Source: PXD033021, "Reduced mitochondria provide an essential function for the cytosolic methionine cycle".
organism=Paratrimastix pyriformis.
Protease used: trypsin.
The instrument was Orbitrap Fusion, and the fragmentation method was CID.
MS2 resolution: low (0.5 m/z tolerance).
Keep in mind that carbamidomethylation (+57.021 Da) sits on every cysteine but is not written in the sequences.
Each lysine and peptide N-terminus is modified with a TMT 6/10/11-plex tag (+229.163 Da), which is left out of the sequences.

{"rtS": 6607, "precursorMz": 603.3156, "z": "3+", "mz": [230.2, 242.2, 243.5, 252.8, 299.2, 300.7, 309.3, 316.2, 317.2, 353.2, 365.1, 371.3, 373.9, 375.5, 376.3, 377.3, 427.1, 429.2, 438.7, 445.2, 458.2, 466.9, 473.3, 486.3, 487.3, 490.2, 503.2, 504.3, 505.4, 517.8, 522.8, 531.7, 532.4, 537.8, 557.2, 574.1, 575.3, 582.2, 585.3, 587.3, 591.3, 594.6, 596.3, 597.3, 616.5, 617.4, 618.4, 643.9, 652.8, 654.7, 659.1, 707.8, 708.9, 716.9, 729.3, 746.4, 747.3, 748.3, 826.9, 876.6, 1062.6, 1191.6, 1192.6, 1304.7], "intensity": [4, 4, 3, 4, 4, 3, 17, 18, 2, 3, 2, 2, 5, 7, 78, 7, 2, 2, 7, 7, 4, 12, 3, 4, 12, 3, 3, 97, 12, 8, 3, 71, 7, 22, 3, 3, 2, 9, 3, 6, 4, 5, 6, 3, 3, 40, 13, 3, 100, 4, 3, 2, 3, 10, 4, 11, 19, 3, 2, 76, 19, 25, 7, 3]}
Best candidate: ADAMEEWELQK 99%
Modifications: only the fixed ones; Error: +1.2 ppm; Explained intensity: 75%; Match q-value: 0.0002; From protein: Transmembrane protein (PAPYR_2455, A0ABQ8UPB5); Protein positions: 159-169; Species: Paratrimastix pyriformis; Order not fixed by the main ion series: A1-A3, M4-E5
Ions assigned:
376.3	y1
504.3	y2
252.8	y2^2
617.4	y3
309.3	y3^2
746.4	y4
466.9	y5^2
487.3	b3
747.3	b5
876.6	b6
1062.6	b7
1191.6	b8
652.8	b9^2
716.9	b10^2
486.3	y2-H2O
531.7	b7^2 or y6^2
377.3	y1+i
505.4	y2+i
748.3	b5+i
1192.6	b8+i